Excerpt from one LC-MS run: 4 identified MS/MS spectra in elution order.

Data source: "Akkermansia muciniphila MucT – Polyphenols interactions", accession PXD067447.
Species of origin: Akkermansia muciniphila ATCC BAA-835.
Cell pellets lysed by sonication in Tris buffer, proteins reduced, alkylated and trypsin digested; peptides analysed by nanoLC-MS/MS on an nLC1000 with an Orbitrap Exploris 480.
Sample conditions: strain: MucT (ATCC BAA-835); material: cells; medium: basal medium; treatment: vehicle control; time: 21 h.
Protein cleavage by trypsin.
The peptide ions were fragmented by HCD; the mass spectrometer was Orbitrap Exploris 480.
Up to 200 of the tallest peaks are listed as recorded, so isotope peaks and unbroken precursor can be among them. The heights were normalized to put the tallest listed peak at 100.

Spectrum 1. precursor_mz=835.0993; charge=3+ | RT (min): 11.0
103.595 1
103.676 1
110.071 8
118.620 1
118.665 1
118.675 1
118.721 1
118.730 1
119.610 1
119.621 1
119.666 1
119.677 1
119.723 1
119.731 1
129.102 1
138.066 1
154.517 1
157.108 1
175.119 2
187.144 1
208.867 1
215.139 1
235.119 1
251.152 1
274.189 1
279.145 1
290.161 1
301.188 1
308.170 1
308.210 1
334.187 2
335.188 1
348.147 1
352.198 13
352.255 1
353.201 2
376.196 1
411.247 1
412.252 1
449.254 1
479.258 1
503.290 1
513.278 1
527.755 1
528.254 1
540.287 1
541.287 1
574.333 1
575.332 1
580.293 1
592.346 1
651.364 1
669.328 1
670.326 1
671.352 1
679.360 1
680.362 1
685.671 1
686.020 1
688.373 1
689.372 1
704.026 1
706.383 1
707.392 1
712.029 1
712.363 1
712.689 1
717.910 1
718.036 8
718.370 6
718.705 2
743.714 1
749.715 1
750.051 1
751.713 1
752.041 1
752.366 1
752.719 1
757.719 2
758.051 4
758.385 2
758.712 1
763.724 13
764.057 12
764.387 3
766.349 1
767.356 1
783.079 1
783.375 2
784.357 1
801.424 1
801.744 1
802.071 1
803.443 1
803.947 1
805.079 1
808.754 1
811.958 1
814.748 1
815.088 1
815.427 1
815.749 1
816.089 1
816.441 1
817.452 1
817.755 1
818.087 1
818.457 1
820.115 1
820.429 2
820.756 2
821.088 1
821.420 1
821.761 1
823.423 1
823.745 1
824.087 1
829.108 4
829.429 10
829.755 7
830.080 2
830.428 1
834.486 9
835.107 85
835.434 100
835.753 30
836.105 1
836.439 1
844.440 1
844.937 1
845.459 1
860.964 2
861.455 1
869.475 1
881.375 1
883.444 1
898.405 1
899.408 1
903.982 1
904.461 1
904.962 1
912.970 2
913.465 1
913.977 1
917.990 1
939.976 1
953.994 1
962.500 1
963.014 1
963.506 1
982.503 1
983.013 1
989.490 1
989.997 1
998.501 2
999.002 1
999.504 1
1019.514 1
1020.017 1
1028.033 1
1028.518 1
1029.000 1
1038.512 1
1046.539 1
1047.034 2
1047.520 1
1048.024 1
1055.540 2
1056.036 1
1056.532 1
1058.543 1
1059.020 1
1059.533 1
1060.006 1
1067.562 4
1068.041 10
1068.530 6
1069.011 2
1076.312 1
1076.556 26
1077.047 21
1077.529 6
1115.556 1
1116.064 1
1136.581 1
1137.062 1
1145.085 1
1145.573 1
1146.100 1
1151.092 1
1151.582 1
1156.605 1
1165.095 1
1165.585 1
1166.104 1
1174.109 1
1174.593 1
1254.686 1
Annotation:
y1	175.119
y2	274.189
y3	411.247
y4	540.287
y5	669.328
y6	783.375
y7	898.405
y8²⁺	527.755
y14²⁺	844.440
y15²⁺	912.970
y16²⁺	962.500
y17²⁺	1028.033
y18²⁺	1076.556
y18³⁺	718.036
y19²⁺	1145.085
y19³⁺	763.724
y20³⁺	801.424
b2	215.139
b3	352.198
b4	449.254
b5	580.293
b6	679.360
b14²⁺	803.443
b15²⁺	860.964
b16²⁺	917.990
b17²⁺	982.503
b18²⁺	1047.034
b19²⁺	1115.556
b20²⁺	1165.095
y1-H2O	157.108
y6-NH3	766.349
y7-NH3	881.375
y15-NH3²⁺	904.461
y16-NH3²⁺	953.994
y17-NH3²⁺	1019.514
y18-H2O²⁺	1067.562
y18-NH3²⁺	1068.041
y19-NH3²⁺	1136.581
b3-H2O	334.187
b10-H2O²⁺	513.278
b18-NH3²⁺	1038.512
a2	187.144
a6	651.364
p-H2O³⁺	829.108
p-NH3³⁺	829.429
HP internal	235.119
LH internal	251.152
imm. H	110.071
b3-H2O 13C	335.188
b3 13C	353.201
y3 13C	412.252
y8²⁺ 13C	528.254
y4 13C	541.287
y5 13C	670.326
b6 13C	680.362
y18³⁺ 13C	718.370
y18³⁺ 13C2	718.705
y19³⁺ 13C	764.057
y19³⁺ 13C2	764.387
y6-NH3 13C	767.356
b14²⁺ 13C	803.947
y14²⁺ 13C	844.937
y7 13C	899.408
y15-NH3²⁺ 13C	904.962
y15²⁺ 13C	913.465
b17²⁺ 13C	983.013
y17-NH3²⁺ 13C	1020.017
b19²⁺ 13C	1116.064
Rank 1: TLHPMVHGGLLHRRDNEEHVR
Assignment confidence: 99%
Molecular formula: C106H171N39O30S
Theoretical neutral mass: 2502.2775 Da
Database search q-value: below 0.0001

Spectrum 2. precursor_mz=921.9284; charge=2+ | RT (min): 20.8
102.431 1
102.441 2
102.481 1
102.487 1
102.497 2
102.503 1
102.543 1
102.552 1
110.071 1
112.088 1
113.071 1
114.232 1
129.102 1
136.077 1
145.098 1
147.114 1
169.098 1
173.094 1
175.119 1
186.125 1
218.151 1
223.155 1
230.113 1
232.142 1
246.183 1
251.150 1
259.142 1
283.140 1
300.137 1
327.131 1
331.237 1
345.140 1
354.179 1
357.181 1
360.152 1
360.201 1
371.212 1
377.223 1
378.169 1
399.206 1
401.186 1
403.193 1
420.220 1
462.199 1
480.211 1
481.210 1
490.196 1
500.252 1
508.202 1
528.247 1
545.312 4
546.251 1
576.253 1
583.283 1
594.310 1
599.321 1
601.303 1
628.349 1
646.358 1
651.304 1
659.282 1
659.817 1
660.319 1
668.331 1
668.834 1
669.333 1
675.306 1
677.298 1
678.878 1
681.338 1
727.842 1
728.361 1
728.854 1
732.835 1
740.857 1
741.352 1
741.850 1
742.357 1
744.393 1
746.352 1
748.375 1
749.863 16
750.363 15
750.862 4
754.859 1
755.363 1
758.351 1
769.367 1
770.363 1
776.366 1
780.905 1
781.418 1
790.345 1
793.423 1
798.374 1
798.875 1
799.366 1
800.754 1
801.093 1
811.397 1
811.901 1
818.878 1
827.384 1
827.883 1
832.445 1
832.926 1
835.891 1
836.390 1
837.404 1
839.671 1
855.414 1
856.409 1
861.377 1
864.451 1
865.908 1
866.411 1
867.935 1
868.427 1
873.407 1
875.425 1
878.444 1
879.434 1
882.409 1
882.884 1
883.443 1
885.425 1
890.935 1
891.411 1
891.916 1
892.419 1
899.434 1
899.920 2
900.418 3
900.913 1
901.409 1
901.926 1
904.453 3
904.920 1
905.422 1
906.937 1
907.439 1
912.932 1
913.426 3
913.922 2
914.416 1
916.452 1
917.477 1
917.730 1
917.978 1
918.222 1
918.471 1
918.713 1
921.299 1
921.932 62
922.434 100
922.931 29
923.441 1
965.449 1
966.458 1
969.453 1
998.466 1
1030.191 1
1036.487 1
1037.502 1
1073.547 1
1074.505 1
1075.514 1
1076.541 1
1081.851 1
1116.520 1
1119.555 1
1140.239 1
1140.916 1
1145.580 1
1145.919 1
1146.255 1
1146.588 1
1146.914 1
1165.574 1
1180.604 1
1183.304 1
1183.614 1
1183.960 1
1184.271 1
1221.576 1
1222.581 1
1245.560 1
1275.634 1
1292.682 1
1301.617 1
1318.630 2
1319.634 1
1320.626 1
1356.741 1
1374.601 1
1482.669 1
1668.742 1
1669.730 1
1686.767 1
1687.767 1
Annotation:
y1	175.119
y4	420.220
y5	583.283
y6	769.367
y12²⁺	668.331
y13²⁺	749.863
y15²⁺	835.891
b2	173.094
b3	230.113
b4	345.140
b5	508.202
b8	790.345
b9	861.377
b11	1074.505
b16	1668.742
y2-NH3	259.142
y4-NH3	403.193
y8-NH3	965.449
y9-NH3	1036.487
y11-NH3	1221.576
y12-NH3	1318.630
y12-NH3²⁺	659.817
y13-H2O²⁺	740.857
y13-NH3²⁺	741.352
y14-H2O²⁺	798.374
b4-H2O	327.131
b5-H2O	490.196
a2	145.098
a5	480.211
p-H2O²⁺	912.932
p-NH3²⁺	913.426
p²⁺	921.932
PGQ internal	283.140
PGQA internal	354.179
imm. R-NH3	112.088
imm. Y	136.077
y12-NH3²⁺ 13C	660.319
y12²⁺ 13C	668.834
y12²⁺ 13C2	669.333
y13-NH3²⁺ 13C	741.850
y13-NH3²⁺ 13C2	742.357
y13²⁺ 13C	750.363
y13²⁺ 13C2	750.862
y14-H2O²⁺ 13C	798.875
y15²⁺ 13C	836.390
p-NH3²⁺ 13C	913.922
p-NH3²⁺ 13C2	914.416
p²⁺ 13C	922.434
p²⁺ 13C2	922.931
y8-NH3 13C	966.458
b11 13C	1075.514
y11-NH3 13C	1222.581
y12-NH3 13C	1319.634
y12-NH3 13C2	1320.626
Rank 1: TAGDYPGQAGRWYGSTR
Assignment confidence: 90%
Molecular formula: C80H115N25O26
Theoretical neutral mass: 1841.8445 Da
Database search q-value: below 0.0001

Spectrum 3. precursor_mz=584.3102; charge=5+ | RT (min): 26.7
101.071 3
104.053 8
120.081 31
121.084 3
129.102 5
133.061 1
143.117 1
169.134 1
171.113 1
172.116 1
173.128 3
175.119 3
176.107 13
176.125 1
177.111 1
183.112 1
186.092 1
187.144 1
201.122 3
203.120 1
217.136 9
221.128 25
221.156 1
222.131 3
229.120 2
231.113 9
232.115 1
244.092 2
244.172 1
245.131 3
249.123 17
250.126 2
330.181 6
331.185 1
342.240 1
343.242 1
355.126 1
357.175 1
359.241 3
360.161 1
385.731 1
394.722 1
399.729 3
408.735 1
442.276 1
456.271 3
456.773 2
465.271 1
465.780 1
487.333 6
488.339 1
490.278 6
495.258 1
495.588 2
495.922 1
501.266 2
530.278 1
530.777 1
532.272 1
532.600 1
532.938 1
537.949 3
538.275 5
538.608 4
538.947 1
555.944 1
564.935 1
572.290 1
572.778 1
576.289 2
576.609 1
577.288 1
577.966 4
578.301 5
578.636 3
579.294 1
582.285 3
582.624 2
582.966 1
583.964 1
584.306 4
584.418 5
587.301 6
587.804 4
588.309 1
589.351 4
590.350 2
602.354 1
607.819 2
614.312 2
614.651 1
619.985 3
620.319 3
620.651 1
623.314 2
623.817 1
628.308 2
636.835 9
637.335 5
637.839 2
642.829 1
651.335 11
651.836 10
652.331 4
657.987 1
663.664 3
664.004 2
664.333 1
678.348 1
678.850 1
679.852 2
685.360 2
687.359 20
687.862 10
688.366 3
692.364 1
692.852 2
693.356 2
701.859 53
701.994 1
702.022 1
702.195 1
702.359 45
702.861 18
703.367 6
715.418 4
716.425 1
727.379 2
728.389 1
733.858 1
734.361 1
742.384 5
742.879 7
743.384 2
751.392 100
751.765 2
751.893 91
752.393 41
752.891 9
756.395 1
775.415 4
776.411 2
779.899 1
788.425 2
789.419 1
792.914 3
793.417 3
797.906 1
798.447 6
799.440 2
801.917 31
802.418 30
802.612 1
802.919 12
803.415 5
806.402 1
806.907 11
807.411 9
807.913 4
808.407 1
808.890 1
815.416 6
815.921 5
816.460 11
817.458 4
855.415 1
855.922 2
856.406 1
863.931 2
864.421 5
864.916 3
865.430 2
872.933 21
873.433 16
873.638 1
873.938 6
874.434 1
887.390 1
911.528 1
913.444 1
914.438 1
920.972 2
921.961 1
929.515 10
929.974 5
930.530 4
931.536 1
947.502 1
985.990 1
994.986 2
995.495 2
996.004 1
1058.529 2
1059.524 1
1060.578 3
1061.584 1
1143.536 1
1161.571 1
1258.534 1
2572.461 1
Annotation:
y4	487.333
y4²⁺	244.172
y5	602.354
y7	788.425
y7²⁺	394.722
y9²⁺	530.278
y10²⁺	587.301
y11²⁺	636.835
y12²⁺	687.359
y13²⁺	751.392
y13³⁺	501.266
y14²⁺	815.416
y15²⁺	872.933
y15³⁺	582.285
y16³⁺	619.985
y17²⁺	994.986
y17³⁺	663.664
b2	171.113
b7	715.418
b8	816.460
b8²⁺	408.735
b9²⁺	465.271
b10	1060.578
b17²⁺	929.974
y1-H2O	129.102
y10-H2O²⁺	578.301
y12-H2O²⁺	678.348
y13-H2O²⁺	742.384
y13-NH3²⁺	742.879
y14-H2O²⁺	806.402
y14-NH3²⁺	806.907
y15-H2O²⁺	863.931
y15-NH3²⁺	864.421
y17-H2O²⁺	985.990
b8-H2O	798.447
b8-NH3	799.440
b8-H2O²⁺	399.729
b9-H2O	911.528
b9-H2O²⁺	456.271
b17-H2O²⁺	920.972
a2	143.117
p⁵⁺	584.306
TV-CO internal	173.128
TV-H2O internal	183.112
TV internal	201.122
LM-CO internal	217.136
ID internal	229.120
DQ internal	244.092
LM internal	245.131
IDQ internal	357.175
imm. Q	101.071
imm. M	104.053
imm. F	120.081
imm. F 13C	121.084
b9-H2O²⁺ 13C	456.773
y4 13C	488.339
y9²⁺ 13C	530.777
y15³⁺ 13C	582.624
y10²⁺ 13C	587.804
y10²⁺ 13C2	588.309
y16³⁺ 13C	620.319
y16³⁺ 13C2	620.651
y11²⁺ 13C	637.335
y11²⁺ 13C2	637.839
y17³⁺ 13C	664.004
y17³⁺ 13C2	664.333
y12-H2O²⁺ 13C	678.850
y12²⁺ 13C	687.862
y12²⁺ 13C2	688.366
b7 13C	716.425
y13-NH3²⁺ 13C	743.384
y13²⁺ 13C	751.893
y13²⁺ 13C2	752.393
y13²⁺ 13C3	752.891
y14-NH3²⁺ 13C	807.411
y14-NH3²⁺ 13C2	807.913
y14²⁺ 13C	815.921
b8 13C	817.458
y15-NH3²⁺ 13C	864.916
y15²⁺ 13C	873.433
y15²⁺ 13C2	873.938
y15²⁺ 13C3	874.434
y17²⁺ 13C	995.495
y17²⁺ 13C2	996.004
b10 13C	1061.584
Rank 1: IGFKPTATLMIDQQTVNRDGEDARLK
Assignment confidence: 99%
Molecular formula: C125H209N37O41S
Theoretical neutral mass: 2916.5127 Da
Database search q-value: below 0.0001
Further peaks fit a co-eluting peptide: FTVTSRGPEGEVMALR/3 at m/z 583.97, with y1 175.119, b2 249.123, y3 359.241, y4 490.278, y5 589.351, y7 775.415, y10 1058.529

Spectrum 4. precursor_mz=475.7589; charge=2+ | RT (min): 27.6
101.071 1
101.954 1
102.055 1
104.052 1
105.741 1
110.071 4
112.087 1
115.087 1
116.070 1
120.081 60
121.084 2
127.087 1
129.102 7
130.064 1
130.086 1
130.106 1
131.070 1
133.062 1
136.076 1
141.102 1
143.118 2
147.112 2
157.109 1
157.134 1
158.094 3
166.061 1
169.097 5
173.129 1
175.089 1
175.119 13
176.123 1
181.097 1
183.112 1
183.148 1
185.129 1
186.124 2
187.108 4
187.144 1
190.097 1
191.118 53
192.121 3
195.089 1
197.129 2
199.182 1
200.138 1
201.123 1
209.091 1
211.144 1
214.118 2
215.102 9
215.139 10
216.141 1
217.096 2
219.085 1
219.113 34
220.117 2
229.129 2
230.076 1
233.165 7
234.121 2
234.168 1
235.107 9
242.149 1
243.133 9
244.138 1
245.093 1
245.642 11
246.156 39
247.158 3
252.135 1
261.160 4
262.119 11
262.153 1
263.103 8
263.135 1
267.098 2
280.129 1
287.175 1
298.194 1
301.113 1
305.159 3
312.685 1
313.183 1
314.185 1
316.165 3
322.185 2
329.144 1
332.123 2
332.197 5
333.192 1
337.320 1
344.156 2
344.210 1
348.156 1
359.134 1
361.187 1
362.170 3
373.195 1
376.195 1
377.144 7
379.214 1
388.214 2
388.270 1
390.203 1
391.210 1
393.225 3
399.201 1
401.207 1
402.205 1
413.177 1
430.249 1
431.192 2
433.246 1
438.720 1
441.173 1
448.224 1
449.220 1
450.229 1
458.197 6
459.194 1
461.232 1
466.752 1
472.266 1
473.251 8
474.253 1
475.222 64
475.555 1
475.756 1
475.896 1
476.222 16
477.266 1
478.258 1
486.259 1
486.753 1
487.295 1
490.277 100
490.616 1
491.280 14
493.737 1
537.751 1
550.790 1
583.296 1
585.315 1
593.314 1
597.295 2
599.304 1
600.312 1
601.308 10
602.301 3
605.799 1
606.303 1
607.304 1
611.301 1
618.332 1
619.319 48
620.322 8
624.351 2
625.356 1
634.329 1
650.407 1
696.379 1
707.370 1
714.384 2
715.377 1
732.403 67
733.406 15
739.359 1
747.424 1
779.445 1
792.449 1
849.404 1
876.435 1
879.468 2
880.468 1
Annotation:
y1	175.119
y2	322.185
y3	393.225
y4	490.277
y4²⁺	245.642
y5	619.319
y6	732.403
y7	879.468
b2	219.113
b3	332.197
y1-H2O	157.109
y1-NH3	158.094
y2-NH3	305.159
y3-NH3	376.195
y4-H2O	472.266
y4-NH3	473.251
y5-H2O	601.308
y6-NH3	715.377
a2	191.118
p-H2O²⁺	466.752
p²⁺	475.756
PA-CO internal	141.102
PA internal	169.097
IE-CO internal	215.139
FI-CO internal	233.165
IE internal	243.133
FI internal	261.160
PAF internal	316.165
FIE internal	390.203
imm. E	102.055
imm. R-NH3	112.087
imm. F	120.081
imm. F 13C	121.084
y1 13C	176.123
a2 13C	192.121
IE-CO internal 13C	216.141
b2 13C	220.117
FI-CO internal 13C	234.168
IE internal 13C	244.138
FIE internal 13C	391.210
y4-NH3 13C	474.253
y4 13C	491.280
y5 13C	620.322
y6 13C	733.406
y7 13C	880.468
Rank 1: AFIEPAFR
Assignment confidence: 99%
Molecular formula: C46H67N11O11
Theoretical neutral mass: 949.5022 Da
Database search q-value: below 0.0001